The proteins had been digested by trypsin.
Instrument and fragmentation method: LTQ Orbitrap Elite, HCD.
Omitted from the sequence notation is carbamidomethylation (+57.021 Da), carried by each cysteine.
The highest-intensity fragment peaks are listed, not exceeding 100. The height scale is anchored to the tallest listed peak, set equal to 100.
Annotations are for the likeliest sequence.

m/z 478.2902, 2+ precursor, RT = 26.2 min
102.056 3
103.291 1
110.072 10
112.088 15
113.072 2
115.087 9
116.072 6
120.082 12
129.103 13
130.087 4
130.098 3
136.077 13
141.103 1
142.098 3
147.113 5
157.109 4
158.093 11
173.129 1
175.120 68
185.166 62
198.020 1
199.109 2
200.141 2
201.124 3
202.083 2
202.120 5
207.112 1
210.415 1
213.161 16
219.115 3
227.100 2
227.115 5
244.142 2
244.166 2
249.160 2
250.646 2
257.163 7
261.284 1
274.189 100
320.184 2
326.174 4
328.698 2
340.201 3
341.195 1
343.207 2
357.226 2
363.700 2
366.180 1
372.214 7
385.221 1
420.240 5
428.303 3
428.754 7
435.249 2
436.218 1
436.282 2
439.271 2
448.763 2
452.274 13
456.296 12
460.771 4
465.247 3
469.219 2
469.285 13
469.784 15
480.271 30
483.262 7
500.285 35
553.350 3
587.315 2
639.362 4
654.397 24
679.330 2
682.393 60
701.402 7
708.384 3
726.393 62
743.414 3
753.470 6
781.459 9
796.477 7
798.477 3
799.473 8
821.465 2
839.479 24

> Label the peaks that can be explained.
imm E = 102.056, imm R-NH3 = 112.088, y1-H2O = 157.109, y1-NH3 = 158.093, LS-CO internal = 173.129, y1 = 175.120, a2 = 185.166, LS internal = 201.124, b2 = 213.161, SR internal = 244.142, y4++ = 250.646, y2-NH3 = 257.163, y2 = 274.189, y5-NH3++ = 320.184, PEV internal = 326.174, y5++ = 328.698, SRP internal = 341.195, LSR internal = 357.226, y6-NH3++ = 363.700, y6++ = 372.214, y3-H2O = 385.221, y7-NH3++ = 420.240, a4 = 428.303, y7++ = 428.754, b4-NH3 = 439.271, b4 = 456.296, precursor-H2O++ = 469.285, precursor-H2O++ isotope = 469.784, y4-NH3 = 483.262, y4 = 500.285, b5 = 553.350, y5-NH3 = 639.362, a6 = 654.397, b6 = 682.393, y6-NH3 = 726.393, y6 = 743.414, a7 = 753.470, b7 = 781.459, y7-NH3 = 839.479

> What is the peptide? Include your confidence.
* VLSRPEVR (0.99)

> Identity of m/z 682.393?
The signal at m/z 682.393 is annotated b6: the first 6 residues (VLSRPE), charge 1+.

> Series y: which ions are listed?
y1, y2, y4, y5, y6 and y7.